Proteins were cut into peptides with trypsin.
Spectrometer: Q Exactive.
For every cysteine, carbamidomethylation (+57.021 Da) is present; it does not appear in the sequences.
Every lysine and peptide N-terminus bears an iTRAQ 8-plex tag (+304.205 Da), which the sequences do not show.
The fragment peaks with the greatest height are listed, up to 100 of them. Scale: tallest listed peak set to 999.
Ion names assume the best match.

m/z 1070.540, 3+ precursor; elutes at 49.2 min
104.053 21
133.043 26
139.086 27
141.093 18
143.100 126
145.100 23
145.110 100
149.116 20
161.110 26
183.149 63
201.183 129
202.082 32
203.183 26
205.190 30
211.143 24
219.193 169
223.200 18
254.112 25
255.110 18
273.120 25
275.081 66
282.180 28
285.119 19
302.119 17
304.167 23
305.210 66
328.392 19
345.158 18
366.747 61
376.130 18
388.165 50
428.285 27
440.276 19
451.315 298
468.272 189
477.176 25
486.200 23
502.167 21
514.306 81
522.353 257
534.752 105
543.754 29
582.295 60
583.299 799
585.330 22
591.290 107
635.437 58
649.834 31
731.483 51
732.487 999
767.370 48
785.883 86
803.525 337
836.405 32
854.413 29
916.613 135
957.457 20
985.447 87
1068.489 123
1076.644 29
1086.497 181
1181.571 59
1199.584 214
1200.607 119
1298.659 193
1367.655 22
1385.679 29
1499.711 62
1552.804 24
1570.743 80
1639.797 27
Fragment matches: 451.315 (y1+ +K), 522.353 (y2+ +A), 635.437 (y3+ +L), 732.487 (y4+ +P), 366.747 (y4++), 803.525 (y5+ +A), 916.613 (y6+ +L), 1076.644 (y7+ +C), 1552.804 (y11+), 468.272 (b1+ +Y), 583.299 (b2+ +D), 854.413 (b5+ +PSS), 985.447 (b6+ +M), 1086.497 (b7+ +T), 1199.584 (b8+ +I), 1298.659 (b9+ +V), 1385.679 (b10+ +S), 1499.711 (b11+ +N), 1570.743 (b12+ +A), 836.405 (b5-H2O+), 1068.489 (b7-H2O+), 1181.571 (b8-H2O+), 1367.655 (b10-H2O+), 1639.797 (b13-H2O+), 440.276 (a1+), 957.457 (a6+), 183.149 (int. PL-CO), 202.082 (int. SN), 211.143 (int. PL), 273.120 (int. SNA), 275.081 (int. NC), 282.180 (int. LAP), 345.158 (int. CLA), 388.165 (int. NCL), 477.176 (int. CTTN), 104.053 (Imm-M), 133.043 (Imm-C(cam)), 305.210 (whole tag)
Best candidate: YDPSSMTIVSNASCTTNCLAPLAK
Reliability: near certain
Mods: only the fixed ones
Monoisotopic mass: 3208.6028 Da
Share of listed intensity explained: 74%